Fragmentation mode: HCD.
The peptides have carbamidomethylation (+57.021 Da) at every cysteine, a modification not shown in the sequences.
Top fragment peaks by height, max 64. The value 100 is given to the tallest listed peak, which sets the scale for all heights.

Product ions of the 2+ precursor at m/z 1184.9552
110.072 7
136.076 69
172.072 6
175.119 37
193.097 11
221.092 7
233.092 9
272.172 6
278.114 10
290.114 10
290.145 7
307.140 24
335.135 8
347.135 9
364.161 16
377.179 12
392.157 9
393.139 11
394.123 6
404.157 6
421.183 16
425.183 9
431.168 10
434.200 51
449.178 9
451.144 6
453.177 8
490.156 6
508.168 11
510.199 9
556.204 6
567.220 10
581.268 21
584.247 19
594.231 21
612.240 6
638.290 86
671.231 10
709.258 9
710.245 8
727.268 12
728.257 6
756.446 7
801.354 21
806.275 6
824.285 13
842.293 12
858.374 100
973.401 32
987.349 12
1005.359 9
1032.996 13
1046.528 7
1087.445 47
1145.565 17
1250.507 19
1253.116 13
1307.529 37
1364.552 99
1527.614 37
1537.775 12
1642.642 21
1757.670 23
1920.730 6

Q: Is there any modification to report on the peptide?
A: Nope.

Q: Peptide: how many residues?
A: It contains 23 residues.

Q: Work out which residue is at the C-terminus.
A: Arginine, R.

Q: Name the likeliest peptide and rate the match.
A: GGGYGGYDDYGGYNDGYGFGSDR (99%)

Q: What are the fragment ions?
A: y1 at 175.119, y2 at 290.145, y3 at 377.179, y4 at 434.200, y5 at 581.268, y6 at 638.290, y7 at 801.354, y8 at 858.374, y9 at 973.401, y10 at 1087.445, y11 at 1250.507, y12 at 1307.529, y13 at 1364.552, y14 at 1527.614, y15 at 1642.642, y16 at 1757.670, y17 at 1920.730, b3 at 172.072, b4 at 335.135, b5 at 392.157, b6 at 449.178, b7 at 612.240, b8 at 727.268, b9 at 842.293, b10 at 1005.359, b6-18 at 431.168, b7-18 at 594.231, b8-18 at 709.258, b9-18 at 824.285, b10-18 at 987.349, a4 at 307.140, a5 at 364.161, a6 at 421.183, a7 at 584.247, int. GY-28 at 193.097, int. GY at 221.092, int. YN at 278.114, int. YND at 393.139, int. YDD at 394.123, int. GYGF at 425.183, int. GYDD at 451.144, Y immonium at 136.076

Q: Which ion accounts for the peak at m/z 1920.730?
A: m/z 1920.730 corresponds to y17, i.e. the last 17 residues (YDDYGGYNDGYGFGSDR), charge 1+.

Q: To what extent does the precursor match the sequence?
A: Expected m/z 1184.9543; deviation +0.7 ppm.

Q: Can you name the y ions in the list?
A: y1, y2, y3, y4, y5, y6, y7, y8, y9, y10, y11, y12, y13, y14, y15, y16 and y17.

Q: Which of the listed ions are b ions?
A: b3, b4, b5, b6, b7, b8, b9 and b10.